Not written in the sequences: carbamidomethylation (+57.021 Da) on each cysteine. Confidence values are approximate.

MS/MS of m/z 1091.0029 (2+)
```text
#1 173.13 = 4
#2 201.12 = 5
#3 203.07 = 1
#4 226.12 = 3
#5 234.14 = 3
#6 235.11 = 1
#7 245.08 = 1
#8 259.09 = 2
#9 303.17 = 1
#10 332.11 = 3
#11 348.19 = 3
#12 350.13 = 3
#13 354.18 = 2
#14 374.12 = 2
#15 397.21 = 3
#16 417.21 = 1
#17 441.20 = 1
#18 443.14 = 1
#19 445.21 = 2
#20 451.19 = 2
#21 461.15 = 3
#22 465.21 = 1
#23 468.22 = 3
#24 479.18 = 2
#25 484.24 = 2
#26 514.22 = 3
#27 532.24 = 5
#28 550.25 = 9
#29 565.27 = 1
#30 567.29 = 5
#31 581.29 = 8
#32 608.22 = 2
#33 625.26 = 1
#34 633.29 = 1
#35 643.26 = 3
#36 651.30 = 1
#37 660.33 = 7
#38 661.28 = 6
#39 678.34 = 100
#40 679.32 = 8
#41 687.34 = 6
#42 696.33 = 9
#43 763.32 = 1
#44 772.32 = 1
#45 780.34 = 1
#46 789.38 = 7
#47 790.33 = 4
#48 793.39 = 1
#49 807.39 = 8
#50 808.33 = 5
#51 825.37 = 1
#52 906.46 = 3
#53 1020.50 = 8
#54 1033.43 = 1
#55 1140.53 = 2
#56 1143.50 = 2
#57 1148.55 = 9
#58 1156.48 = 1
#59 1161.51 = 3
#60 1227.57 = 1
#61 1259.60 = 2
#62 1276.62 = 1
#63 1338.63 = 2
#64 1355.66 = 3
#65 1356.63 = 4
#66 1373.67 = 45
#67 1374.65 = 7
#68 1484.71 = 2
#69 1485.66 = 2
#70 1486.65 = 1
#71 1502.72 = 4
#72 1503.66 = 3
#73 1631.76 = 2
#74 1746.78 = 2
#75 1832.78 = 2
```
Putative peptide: SLFSDEEPQGANVEPPSYSK (99%)
Theoretical neutral mass: 2179.9910 Da
Error: +0.1 ppm
Share of listed intensity explained: 83%
Cleavages seen: 16 of 19
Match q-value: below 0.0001
Source protein: Inosine/uridine-preferring nucleoside hydrolase domain-containing protein (SMACR_02814, A0A8S8ZXS2)
Position in protein: 129-148
Observed mass: 2179.991 Da
Peaks accounted for: y6 at 678.34, y13 at 1373.67, y11 at 1148.55, b5 at 550.25, y7 at 807.39, y5 at 581.29, y9 at 1020.50, y6-H2O at 660.33, y7-H2O at 789.38, y13++ at 687.34, b6-H2O at 661.28, b5-H2O at 532.24, PQGANV internal at 567.29, b2 at 201.12, b7 at 808.33, a2 at 173.13, y14 at 1502.72, b7-H2O at 790.33, SDEE internal at 461.15, b14 at 1503.66, PQ internal at 226.12, y2 at 234.14, PQGAN internal at 468.22, b3 at 348.19, FSD internal at 350.13, y8 at 906.46, y13-H2O at 1355.66, y3 at 397.21, b11 at 1161.51, y15 at 1631.76, DEE internal at 374.12, PQGA internal at 354.18, EE internal at 259.09, b14-H2O at 1485.66, y4 at 484.24, FSDE internal at 479.18, PPSY internal at 445.21, y16 at 1746.78, y12-NH3 at 1259.60, b11-H2O at 1143.50, y14-H2O at 1484.71, b4-H2O at 417.21, FS internal at 235.11, a7 at 780.34, DE internal at 245.08, b14-NH3 at 1486.65, SD internal at 203.07, y12 at 1276.62

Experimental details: In terms of species, the sample is from Sordaria macrospora. Experimental condition: strain: R19027 (wild type); genotype: wild type; genome: PRJNA391581; material: mycelium; time: 7 days; medium: BMM liquid medium; method: trypsin digestion, pH 8. The digest was prepared with trypsin.